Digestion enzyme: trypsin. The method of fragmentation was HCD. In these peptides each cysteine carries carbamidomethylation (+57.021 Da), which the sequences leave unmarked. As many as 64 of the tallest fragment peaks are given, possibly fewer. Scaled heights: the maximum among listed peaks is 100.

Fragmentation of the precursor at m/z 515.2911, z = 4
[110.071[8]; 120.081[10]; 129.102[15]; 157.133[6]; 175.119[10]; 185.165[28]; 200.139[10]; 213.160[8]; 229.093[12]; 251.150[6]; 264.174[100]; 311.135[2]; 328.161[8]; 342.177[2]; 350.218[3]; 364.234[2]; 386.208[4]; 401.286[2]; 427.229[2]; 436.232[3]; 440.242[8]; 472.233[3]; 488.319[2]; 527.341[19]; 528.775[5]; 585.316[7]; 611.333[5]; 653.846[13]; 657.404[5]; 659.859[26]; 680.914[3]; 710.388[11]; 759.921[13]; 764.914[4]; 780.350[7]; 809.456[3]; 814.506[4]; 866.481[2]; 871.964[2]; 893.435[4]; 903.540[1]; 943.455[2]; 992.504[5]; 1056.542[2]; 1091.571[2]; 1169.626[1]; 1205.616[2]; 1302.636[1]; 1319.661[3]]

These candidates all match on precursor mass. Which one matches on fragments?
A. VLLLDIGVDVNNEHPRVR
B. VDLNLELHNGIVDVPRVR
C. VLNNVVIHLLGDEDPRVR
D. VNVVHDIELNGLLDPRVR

Option C, VLNNVVIHLLGDEDPRVR. Matches among the b and y ions: 4 for A, 3 for B, 17 for C and 3 for D.

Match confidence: 99%
What each peak is: 110.07 is Imm-H, 175.12 is y1, 185.17 is a2, 213.16 is b2, 229.09 is NN internal, 251.15 is IH internal, 264.17 is y4²⁺, 328.16 is NNV internal, 342.18 is LNN internal, 350.22 is VIH internal, 364.23 is IHL internal, 386.21 is y6²⁺, 427.23 is NNVV internal, 436.23 is y11³⁺, 472.23 is y8²⁺, 527.34 is y4, 528.78 is y9²⁺, 585.32 is y10²⁺, 653.85 is y11²⁺, 710.39 is y12²⁺, 759.92 is y13²⁺, 809.46 is y14²⁺, 866.48 is y15²⁺, 943.46 is y8, 1056.54 is y9, 1169.63 is y10